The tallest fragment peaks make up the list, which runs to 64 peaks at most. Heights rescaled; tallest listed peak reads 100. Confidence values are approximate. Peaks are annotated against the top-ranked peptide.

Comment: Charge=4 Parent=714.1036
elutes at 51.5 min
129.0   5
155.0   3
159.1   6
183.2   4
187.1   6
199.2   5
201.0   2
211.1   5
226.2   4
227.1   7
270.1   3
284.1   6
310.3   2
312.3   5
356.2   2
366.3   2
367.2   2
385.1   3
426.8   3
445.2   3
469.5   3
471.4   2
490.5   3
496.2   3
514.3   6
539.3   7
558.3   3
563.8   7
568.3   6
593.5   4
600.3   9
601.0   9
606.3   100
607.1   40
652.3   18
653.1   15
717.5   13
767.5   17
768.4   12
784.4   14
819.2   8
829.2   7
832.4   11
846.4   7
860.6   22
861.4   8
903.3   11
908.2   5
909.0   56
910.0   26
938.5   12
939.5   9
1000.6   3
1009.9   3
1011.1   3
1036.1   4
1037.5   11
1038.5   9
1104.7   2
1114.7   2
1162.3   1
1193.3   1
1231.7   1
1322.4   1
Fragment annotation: 539.3 y9++, 767.5 y13++, 832.4 y14++ +E, 860.6 y15++ +G, 909.0 y16++ +P, 606.3 y16+++, 227.1 b2 +IL, 784.4 b7, 938.5 b9 +PG, 1037.5 b10 +V, 903.3 b25+++, 129.0 y1-H2O, 199.2 a2, 312.3 a3, 1038.5 b10 M+1
Suggested sequence: ILLEDEAPGVPGETEPEPGYRGDREK
Certainty: 0.99
Mods: none
Chemical formula: C123H193N33O45
Precursor error: +0.9 ppm
Share of listed intensity explained: 49%
Backbone bonds with an ion: 9 of 25
From protein: Chromodomain helicase DNA binding protein 3 (Chd3, B1AR17)
Observed mass: 2852.385 Da
Order not fixed by the main ion series: L3-A7, P8-G9, T14-E17, P18-E25

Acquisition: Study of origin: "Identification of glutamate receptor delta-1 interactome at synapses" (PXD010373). Source organism: Mus musculus. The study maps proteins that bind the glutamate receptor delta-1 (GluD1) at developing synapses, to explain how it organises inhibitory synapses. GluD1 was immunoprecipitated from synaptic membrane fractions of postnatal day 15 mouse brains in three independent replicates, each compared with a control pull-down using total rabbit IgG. Sample details: strain: Swiss; material: brain synaptic membrane fraction; time: postnatal day 15; extract: immunoprecipitation, on-bead tryptic digest. Digestion: trypsin. The spectra come from Orbitrap Fusion Lumos, and fragmentation was by HCD. Low-resolution MS/MS; allow 0.5 m/z on fragment masses.